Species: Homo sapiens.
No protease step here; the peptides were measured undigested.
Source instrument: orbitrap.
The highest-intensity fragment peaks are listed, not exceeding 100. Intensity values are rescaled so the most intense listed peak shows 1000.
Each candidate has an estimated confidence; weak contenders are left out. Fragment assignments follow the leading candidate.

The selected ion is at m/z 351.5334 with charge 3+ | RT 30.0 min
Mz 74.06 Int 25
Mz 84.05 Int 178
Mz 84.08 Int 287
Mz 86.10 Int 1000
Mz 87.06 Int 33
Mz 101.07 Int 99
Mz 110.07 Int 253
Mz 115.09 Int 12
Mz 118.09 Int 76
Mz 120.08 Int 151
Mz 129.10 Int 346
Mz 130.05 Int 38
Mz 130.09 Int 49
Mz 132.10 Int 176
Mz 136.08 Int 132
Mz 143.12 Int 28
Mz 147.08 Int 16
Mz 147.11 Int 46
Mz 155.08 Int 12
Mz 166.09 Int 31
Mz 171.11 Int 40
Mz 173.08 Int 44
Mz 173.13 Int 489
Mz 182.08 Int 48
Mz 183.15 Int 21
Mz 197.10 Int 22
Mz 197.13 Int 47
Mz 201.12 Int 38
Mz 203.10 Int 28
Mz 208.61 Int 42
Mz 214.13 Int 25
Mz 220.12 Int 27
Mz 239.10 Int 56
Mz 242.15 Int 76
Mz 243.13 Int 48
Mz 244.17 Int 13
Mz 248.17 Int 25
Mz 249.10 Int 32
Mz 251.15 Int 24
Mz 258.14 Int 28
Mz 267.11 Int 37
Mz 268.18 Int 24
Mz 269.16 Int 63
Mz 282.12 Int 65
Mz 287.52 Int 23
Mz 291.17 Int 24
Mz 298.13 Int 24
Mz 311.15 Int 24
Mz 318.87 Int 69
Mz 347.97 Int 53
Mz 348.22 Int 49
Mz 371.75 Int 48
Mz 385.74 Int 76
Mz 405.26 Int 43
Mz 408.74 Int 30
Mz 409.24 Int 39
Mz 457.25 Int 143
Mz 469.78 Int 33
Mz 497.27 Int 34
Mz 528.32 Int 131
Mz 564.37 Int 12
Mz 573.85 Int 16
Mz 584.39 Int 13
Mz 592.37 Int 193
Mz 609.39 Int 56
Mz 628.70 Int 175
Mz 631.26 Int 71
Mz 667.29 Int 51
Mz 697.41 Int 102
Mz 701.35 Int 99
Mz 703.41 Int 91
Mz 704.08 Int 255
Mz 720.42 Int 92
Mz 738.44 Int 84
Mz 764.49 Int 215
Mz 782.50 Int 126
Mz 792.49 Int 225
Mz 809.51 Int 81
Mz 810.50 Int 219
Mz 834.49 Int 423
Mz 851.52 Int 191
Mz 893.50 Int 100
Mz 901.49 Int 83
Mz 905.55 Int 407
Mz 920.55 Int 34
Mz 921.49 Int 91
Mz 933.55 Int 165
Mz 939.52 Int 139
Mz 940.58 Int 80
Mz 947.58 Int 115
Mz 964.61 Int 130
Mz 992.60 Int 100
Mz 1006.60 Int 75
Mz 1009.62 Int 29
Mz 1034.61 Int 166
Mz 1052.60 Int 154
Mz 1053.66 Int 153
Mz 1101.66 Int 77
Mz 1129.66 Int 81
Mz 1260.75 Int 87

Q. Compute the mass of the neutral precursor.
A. Mass (neutral) 1051.578 Da, computed as (m/z − 1.00728) × 3.

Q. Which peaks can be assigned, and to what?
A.
84.05 → imm E-H2O
84.08 → imm K-NH3
86.10 → imm L/I
110.07 → imm H
132.10 → y(1)
197.10 → b(2)-NH3
214.13 → b(2)
220.12 → b(4)-H2O^2
251.15 → y(2)-H2O
269.16 → y(2)
457.25 → b(4)
497.27 → y(4)
893.50 → a(8)
921.49 → b(8)

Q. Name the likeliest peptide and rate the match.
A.
  GRKDVVEHL [95%]

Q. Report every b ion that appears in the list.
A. b2, b4 and b8.

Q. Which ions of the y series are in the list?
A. y1, y2 and y4.